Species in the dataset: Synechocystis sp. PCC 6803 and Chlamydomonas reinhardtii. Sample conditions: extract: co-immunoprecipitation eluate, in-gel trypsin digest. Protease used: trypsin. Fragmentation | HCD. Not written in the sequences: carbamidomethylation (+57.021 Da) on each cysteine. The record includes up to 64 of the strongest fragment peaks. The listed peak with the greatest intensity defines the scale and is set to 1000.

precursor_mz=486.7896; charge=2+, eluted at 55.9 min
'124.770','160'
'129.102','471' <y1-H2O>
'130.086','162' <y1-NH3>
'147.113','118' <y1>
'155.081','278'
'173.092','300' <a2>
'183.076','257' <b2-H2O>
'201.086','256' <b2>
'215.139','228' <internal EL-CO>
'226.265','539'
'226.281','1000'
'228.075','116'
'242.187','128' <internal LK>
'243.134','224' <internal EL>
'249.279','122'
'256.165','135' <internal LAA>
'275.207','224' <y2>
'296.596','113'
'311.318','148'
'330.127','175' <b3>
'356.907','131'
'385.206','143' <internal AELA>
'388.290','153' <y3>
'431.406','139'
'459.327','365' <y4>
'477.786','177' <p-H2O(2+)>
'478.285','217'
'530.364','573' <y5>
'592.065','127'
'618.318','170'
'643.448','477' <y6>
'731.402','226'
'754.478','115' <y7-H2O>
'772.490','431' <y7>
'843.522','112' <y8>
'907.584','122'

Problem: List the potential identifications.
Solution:
* EAELAALKK, probability 0.99

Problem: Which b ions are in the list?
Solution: b2 and b3.

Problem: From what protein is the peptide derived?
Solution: Uncharacterized protein (CHLRE_10g417700v5, A8ID84, Chlamydomonas reinhardtii), residues 145 to 153 (not unique: other genes encoding it, 1).